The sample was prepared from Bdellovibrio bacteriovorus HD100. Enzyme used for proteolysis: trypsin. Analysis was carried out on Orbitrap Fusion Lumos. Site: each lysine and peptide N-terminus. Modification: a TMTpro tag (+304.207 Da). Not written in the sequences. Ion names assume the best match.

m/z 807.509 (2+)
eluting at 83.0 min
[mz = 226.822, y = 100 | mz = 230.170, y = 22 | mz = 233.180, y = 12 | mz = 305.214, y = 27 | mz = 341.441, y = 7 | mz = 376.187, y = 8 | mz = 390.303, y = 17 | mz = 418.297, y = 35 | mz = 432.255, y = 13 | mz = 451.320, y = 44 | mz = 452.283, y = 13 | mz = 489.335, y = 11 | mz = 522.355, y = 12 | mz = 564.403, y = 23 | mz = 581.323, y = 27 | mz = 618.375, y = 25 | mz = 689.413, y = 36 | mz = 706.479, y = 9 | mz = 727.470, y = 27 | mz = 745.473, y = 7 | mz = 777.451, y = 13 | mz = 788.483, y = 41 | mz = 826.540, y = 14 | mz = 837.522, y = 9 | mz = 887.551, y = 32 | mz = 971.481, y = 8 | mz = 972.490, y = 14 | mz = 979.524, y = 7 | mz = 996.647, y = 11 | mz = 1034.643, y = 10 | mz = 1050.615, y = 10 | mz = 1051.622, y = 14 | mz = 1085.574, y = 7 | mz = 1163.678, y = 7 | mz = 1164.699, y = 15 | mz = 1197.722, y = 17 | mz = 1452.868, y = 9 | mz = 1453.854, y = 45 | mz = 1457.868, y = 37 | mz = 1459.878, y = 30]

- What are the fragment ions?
  - 305.214: tag ion
- 390.303: a1
- 418.297: b1
- 451.320: y1
- 489.335: b2
- 564.403: y2
- 618.375: b3
- 689.413: b4
- 727.470: y3
- 788.483: b5
- 826.540: y4
- 887.551: b6
- 996.647: y6
- 1050.615: b7

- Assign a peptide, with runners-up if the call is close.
  IAEAVVYLK, probability 0.99
Likely interfering peptide: FEPVMALAK (2+, m/z 807.48): y2 522.355, b2 581.323, y4 706.479, b4 777.451, y5 837.522, b6 979.524